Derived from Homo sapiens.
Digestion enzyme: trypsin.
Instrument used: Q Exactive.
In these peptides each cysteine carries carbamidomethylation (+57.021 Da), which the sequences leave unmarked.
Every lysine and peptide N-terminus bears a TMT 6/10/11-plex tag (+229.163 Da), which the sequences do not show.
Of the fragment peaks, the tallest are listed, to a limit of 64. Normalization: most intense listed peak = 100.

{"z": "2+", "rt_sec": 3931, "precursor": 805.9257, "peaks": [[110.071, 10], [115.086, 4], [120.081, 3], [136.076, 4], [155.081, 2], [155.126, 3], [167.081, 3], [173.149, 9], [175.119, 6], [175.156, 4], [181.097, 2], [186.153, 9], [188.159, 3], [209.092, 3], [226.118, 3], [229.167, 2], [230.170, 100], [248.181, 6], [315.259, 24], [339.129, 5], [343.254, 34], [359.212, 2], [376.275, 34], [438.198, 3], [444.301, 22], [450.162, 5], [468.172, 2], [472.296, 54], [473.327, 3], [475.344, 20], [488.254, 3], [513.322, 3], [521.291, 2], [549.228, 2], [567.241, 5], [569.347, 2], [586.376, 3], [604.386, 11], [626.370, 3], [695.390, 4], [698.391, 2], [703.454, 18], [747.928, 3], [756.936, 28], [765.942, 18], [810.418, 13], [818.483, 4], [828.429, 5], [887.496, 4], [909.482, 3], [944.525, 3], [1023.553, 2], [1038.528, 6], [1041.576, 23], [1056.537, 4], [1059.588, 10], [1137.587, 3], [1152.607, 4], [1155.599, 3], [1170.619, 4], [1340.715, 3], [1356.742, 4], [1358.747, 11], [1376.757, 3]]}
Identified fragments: 155.08 is int PG | 230.17 is intact tag | 315.26 is a(1) | 343.25 is b(1) | 376.28 is y(1) | 444.30 is a(2) | 472.30 is b(2) | 475.34 is y(2) | 521.29 is y(8)-98^2 | 569.35 is b(3) | 586.38 is y(3)-18 | 604.39 is y(3) | 626.37 is b(4) | 695.39 is b(5)-98 | 703.45 is y(4) | 756.94 is prec-98^2 | 810.42 is b(6)-98 | 818.48 is y(5) | 887.50 is y(6)-98 | 909.48 is b(7)-98 | 944.53 is y(7)-98 | 1038.53 is b(8)-98 | 1041.58 is y(8)-98 | 1137.59 is b(9)-98 | 1170.62 is y(9)-98
What it could be:
1) LEPGS[Phospho]DVEVK - 0.99
Precursor mass error: -0.1 ppm | Matched intensity: 70% | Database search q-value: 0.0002